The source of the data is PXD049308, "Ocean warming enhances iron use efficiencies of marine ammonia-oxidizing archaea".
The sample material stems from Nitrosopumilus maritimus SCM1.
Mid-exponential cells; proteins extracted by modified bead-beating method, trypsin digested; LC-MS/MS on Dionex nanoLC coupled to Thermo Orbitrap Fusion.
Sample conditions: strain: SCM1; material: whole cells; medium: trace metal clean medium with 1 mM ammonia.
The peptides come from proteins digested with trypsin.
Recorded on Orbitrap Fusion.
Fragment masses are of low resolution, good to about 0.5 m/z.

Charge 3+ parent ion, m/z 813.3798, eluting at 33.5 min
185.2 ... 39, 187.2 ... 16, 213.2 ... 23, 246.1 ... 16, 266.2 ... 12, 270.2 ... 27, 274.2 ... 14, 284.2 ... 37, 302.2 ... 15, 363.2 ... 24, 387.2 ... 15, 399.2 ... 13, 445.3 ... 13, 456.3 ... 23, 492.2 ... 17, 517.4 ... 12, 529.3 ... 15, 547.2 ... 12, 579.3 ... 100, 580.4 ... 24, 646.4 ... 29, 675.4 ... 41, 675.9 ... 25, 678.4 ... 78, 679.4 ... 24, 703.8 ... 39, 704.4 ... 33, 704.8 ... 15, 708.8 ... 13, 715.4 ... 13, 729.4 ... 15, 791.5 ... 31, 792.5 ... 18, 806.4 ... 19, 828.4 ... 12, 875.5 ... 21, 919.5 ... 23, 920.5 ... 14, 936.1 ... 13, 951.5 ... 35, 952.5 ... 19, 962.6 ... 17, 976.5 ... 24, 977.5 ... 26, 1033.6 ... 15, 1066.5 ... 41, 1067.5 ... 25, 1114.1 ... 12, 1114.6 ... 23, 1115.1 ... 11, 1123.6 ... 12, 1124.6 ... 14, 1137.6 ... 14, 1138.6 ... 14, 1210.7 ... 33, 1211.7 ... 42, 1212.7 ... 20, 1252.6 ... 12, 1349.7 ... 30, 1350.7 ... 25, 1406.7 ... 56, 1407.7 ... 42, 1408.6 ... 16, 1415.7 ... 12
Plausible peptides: {"VSSESGVC[+57.0215]IIGPDADC[+57.0215]LVSESTR": "near certain"}
Mods: carbamidomethylation on C8 and carbamidomethylation on C16 | Molecular formula: C98H164N28O40S2 | Calculated mass: 2437.1101 Da | Share of listed intensity explained: 55% | Source protein: LTD domain-containing protein (Nmar_0616, A9A383) | Protein positions: 1005-1027 | Measured neutral mass: 2437.118 Da | Residues whose order the peaks leave open: V1-S2, E4-G6, S21-R23
Identified fragments:
b2: 187.2
b3: 274.2
y3: 363.2
y4: 492.2
b6-H2O: 529.3
b6: 547.2
y5: 579.3
y5 iso1: 580.4
b7: 646.4
y12++: 675.4
y6: 678.4
y6 iso1: 679.4
y13++: 703.8
y7: 791.5
y7 iso1: 792.5
b8: 806.4
b9: 919.5
b9 iso1: 920.5
y8: 951.5
y8 iso1: 952.5
y9: 1066.5
y9 iso1: 1067.5
b22-H2O++: 1123.6
y10: 1137.6
y11: 1252.6
y12: 1349.7
y12 iso1: 1350.7
y13: 1406.7
y13 iso1: 1407.7